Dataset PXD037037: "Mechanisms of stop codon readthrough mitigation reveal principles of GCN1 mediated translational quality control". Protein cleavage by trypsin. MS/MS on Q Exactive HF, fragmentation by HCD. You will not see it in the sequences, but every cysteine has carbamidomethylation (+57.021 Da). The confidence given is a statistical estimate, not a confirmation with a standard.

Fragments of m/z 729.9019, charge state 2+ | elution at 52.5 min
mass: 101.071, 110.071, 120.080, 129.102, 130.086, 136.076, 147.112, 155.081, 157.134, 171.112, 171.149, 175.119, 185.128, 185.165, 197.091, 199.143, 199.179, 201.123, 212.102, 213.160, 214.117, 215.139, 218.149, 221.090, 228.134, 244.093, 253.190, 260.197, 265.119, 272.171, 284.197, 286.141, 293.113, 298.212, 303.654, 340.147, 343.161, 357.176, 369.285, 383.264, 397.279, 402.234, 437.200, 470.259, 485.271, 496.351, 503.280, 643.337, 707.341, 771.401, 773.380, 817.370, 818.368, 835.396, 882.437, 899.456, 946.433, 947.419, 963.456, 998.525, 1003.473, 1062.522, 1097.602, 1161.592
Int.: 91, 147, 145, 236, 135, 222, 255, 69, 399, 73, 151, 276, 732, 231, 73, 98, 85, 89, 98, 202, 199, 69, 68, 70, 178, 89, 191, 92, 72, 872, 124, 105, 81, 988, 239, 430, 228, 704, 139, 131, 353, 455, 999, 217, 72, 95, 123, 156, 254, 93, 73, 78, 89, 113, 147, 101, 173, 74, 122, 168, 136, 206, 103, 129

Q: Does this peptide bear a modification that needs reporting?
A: Affirmative: oxidation on M9.

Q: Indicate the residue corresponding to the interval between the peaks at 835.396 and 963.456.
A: The separation is 128.060, consistent with glutamine (Q) at residue mass 128.059.

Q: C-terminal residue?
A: K, lysine.

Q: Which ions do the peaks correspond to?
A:
y1 +K: 147.112
y2 +A: 218.149
y4 +PS: 402.234
y5 +T: 503.280
y7 +GM[+15.9949]: 707.341
y8 +Q: 835.396
y9 +Q: 963.456
y10 +V: 1062.522
y11 +V: 1161.592
b2 +AL: 185.128
b3 +I: 298.212
b4 +V: 397.279
b5 +V: 496.351
y1-H2O: 129.102
y1-NH3: 130.086
y2-NH3: 201.123
y5-H2O: 485.271
y7-CH4SO: 643.337
y8-CH4SO: 771.401
y8-NH3: 818.368
y9-CH4SO: 899.456
y9-NH3: 946.433
y10-CH4SO: 998.525
a2: 157.134
a4: 369.285
internal TPS: 286.141
internal TPSA: 357.176
imm Q: 101.071

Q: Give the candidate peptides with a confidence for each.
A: ALIVVQQGM[+15.9949]TPSAK (almost certain)

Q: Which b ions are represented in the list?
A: b2, b3, b4 and b5.